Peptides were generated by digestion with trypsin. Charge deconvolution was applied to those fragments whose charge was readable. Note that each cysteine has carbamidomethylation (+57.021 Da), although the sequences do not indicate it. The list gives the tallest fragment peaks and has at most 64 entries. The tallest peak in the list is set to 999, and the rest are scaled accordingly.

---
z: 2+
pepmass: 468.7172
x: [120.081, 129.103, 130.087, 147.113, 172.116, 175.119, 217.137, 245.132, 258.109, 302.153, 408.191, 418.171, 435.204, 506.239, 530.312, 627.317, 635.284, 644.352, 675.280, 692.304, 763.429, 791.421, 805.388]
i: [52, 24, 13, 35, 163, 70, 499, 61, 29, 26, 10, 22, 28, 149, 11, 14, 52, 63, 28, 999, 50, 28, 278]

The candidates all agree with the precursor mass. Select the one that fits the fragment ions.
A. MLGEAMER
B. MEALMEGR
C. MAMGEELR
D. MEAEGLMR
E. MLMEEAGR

MLGEAMER, option A.

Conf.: confident
Interpreted peaks:
175.119,y_1
217.137,a_2
245.132,b_2
258.109,int. GEA
302.153,b_3
418.171,y_3-NH3
435.204,y_3
506.239,y_4
635.284,y_5
675.280,y_6-NH3
692.304,y_6
805.388,y_7